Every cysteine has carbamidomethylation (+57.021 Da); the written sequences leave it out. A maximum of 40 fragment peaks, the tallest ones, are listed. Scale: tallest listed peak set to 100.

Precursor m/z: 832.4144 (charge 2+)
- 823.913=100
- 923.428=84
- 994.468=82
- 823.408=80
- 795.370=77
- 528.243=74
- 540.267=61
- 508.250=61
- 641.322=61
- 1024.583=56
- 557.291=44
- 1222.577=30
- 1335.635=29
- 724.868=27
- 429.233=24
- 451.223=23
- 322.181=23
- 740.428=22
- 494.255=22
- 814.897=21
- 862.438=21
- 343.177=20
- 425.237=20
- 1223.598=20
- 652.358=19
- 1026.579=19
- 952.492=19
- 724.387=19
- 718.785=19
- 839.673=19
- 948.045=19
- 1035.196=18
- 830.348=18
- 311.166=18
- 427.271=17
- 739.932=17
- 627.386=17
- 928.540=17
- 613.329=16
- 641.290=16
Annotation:
y2	322.181
y3	451.223
y4	508.250
y6	795.370
y7	923.428
y8	994.468
y10	1222.577
y11	1335.635
y12²⁺	724.868
b5	557.291
b3-H2O	311.166
b4-NH3	425.237
b5-NH3	540.267
b6-H2O	652.358
b7-NH3	724.387
b9-H2O	952.492
precursor-H2O²⁺	823.408
precursor-NH3²⁺	823.913
internal SLLD	429.233
Call: QSLLDLAQTWGEFR 99%
Modified residues: none
Formula: C75H114N20O23
Precursor error: -13.4 ppm
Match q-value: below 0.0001
Residues the ladder does not order: Q1-S2, T9-W10, F13-R14

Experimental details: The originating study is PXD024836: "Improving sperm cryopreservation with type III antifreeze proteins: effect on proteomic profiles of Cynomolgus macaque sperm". The sample: organism: Macaca fascicularis; material: sperm. Peptides were generated by digestion with trypsin. The instrument was timsTOF Pro.